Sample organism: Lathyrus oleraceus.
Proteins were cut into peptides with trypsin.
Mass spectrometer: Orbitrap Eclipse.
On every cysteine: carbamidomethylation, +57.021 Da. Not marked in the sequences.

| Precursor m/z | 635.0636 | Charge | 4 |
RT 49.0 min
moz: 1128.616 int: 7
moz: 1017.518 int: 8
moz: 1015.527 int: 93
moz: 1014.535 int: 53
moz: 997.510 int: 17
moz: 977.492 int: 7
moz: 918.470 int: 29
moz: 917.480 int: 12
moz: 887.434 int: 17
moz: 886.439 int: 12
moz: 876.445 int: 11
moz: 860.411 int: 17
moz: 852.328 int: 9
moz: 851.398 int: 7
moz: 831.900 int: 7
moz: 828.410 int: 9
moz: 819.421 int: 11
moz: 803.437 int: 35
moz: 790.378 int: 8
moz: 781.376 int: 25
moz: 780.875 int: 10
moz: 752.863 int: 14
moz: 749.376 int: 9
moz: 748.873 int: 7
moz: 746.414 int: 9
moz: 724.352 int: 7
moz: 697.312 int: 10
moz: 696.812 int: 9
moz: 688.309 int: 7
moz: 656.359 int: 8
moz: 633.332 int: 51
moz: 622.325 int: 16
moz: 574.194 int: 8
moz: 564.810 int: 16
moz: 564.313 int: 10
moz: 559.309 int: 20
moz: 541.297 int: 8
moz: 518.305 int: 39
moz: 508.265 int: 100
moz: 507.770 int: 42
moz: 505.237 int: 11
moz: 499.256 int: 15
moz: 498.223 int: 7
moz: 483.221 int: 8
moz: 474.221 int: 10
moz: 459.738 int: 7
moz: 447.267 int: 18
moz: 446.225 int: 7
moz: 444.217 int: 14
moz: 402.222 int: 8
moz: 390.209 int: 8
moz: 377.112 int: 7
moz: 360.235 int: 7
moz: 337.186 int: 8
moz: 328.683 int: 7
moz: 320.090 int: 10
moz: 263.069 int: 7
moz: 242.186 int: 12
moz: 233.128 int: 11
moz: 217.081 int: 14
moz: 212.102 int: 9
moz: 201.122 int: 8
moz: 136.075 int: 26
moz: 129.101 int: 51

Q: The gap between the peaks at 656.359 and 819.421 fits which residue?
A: The peaks are 163.062 apart, matching tyrosine (Y) with residue mass 163.063.

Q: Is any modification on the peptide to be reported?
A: Yes - oxidation on M13.

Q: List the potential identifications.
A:
1. IKTDTPYGTGGGM[Oxidation]DLPNGLDASGRK 99%

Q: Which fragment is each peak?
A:
mz,ion
360.24,y3
447.27,y4
518.31,y5
633.33,y6
746.41,y7
803.44,y8
402.22,y8^2
917.48,y9
1014.54,y10
507.77,y10^2
564.31,y11^2
780.88,y16^2
242.19,b2
559.31,b5
656.36,b6
328.68,b6^2
819.42,b7
876.45,b8
977.49,b9
129.10,y1-H2O
997.51,y10-NH3
499.26,y10-NH3^2
748.87,y16-CH4SO^2
851.40,y18-NH3^2
541.30,b5-H2O
696.81,b14-H2O^2
212.10,internal PN
217.08,internal TD
263.07,internal M[Oxidation]D
320.09,internal GM[Oxidation]D
377.11,internal GGM[Oxidation]D
446.23,internal KTDT
136.08,imm Y
697.31,b14-H2O^2 iso1
749.38,y16-CH4SO^2 iso1

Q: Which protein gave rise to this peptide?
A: Photosystem II 10 kDa polypeptide, chloroplastic (KIW84_010153, A0A9D5BDU1, Pisum sativum), residues 43 to 67.

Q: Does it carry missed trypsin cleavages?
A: 2 left uncut: after K2 and R24.